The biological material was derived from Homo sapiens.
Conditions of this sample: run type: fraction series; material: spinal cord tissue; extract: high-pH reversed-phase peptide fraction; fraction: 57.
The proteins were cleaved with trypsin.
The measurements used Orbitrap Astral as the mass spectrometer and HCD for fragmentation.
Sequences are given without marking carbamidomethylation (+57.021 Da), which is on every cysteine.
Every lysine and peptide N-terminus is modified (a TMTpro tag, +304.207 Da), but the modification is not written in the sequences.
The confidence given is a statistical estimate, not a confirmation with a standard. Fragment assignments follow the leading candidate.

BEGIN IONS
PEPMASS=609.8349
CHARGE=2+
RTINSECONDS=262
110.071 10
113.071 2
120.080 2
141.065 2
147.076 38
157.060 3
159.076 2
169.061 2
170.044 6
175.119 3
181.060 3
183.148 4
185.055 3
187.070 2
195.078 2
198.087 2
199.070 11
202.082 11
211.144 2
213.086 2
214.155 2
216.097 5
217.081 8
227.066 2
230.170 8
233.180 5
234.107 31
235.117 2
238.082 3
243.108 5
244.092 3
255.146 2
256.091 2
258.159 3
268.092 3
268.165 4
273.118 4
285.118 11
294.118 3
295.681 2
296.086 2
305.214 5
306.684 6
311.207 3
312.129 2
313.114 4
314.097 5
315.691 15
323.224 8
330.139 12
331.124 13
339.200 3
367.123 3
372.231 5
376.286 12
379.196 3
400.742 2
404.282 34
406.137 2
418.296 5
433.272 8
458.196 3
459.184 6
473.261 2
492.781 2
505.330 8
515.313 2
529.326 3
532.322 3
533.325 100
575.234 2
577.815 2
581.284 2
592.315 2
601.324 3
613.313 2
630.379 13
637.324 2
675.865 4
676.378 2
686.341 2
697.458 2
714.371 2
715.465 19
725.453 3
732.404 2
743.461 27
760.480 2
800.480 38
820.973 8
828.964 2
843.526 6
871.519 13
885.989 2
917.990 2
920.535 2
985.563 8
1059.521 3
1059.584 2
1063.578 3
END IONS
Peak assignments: y1 +Q at 147.076 | y2 +S at 234.107 | y7 at 686.341 | b1 +V at 404.282 | b2 +E at 533.325 | b3 +P at 630.379 | b4 +L at 743.461 | b5 +G at 800.480 | b6 +A at 871.519 | b7 +N at 985.563 | y2-H2O at 216.097 | y2-NH3 at 217.081 | y3-H2O at 330.139 | y3-NH3 at 331.124 | y5-H2O at 458.196 | y5-NH3 at 459.184 | b2-H2O at 515.313 | b4-H2O at 725.453 | a1 at 376.286 | a2 at 505.330 | a4 at 715.465 | a6 at 843.526 | precursor-NH3 2+ at 601.324 | internal PL-CO at 183.148 | internal NS at 202.082 | internal PL at 211.144 | internal GAN at 243.108 | internal PLG at 268.165 | internal ANS at 273.118 | internal PLGA at 339.200 | intact tag at 305.214
Peptide call: VEPLGANSQ
Match probability: 0.99
Error: -2.0 ppm
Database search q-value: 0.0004
Organism: Homo sapiens
Observed mass: 1217.655 Da
Stretches of unproven order: none